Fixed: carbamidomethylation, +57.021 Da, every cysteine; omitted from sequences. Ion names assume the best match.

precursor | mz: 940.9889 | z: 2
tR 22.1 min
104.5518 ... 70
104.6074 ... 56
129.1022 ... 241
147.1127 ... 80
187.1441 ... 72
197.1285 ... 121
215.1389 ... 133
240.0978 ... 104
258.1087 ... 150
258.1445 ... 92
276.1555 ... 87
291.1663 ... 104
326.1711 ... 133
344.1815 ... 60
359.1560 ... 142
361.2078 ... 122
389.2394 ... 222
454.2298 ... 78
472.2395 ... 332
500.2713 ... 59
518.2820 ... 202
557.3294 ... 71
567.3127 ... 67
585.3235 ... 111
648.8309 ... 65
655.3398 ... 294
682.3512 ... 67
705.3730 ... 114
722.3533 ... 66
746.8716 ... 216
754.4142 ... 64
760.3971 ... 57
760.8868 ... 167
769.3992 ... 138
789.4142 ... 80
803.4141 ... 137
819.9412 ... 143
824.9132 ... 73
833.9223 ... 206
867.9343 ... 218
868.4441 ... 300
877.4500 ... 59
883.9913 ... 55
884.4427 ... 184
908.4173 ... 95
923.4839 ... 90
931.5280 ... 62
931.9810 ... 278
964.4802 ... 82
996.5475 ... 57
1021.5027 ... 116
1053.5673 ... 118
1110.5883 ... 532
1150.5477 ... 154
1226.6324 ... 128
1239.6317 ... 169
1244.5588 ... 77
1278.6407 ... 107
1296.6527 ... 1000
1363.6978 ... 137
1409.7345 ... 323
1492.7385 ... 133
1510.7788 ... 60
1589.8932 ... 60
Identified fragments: y12 at 1296.6527, y10 at 1110.5883, b4 at 472.2395, y13 at 1409.7345, y7 at 868.4441, y5 at 655.3398, p-H2O 2+ at 931.9810, y1-H2O at 129.1022, y3 at 389.2394, b16 2+ at 867.9343, b14 2+ at 746.8716, y15 2+ at 833.9223, y4 at 518.2820, y16 2+ at 884.4427, y11 at 1239.6317, y14-NH3 2+ at 760.8868, internal EQ at 258.1087, internal TEQ at 359.1560, y14 2+ at 769.3992, b15 2+ at 803.4141, b13 at 1363.6978, b2 at 215.1389, b3-H2O at 326.1711, b14 at 1492.7385, b12 at 1226.6324, b2-H2O at 197.1285, y9 at 1053.5673, y13 2+ at 705.3730, b5 at 585.3235, y12-H2O at 1278.6407, internal EQ-H2O at 240.0978, y2-H2O at 258.1445, y2 at 276.1555, y1 at 147.1127, b4-H2O at 454.2298, y15-H2O 2+ at 824.9132, a2 at 187.1441, a5 at 557.3294, b5-H2O at 567.3127, b13 2+ at 682.3512, y12 2+ at 648.8309, y6 at 754.4142, b3 at 344.1815, y4-H2O at 500.2713, y8 at 996.5475, y14-H2O 2+ at 760.3971
Ranking:
1. LTEQLGEGGKNVHELEK	near certain
Modifications: none; Calculated monoisotopic mass: 1879.9640 Da; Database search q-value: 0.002; Protein: Myosin-6 (MYH6, P13533); Protein positions: 1514-1530; Precursor neutral mass: 1879.963 Da; Termini: one end was not made by the enzyme

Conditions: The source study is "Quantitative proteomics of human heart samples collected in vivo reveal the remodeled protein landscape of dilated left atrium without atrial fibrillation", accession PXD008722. Sample source (organism): Homo sapiens. Experimental condition: material: right atrium biopsy; clinical group: mitral valve regurgitation; fraction: 10. The enzyme used for digestion was trypsin. Instrument = Q Exactive; fragmentation = HCD.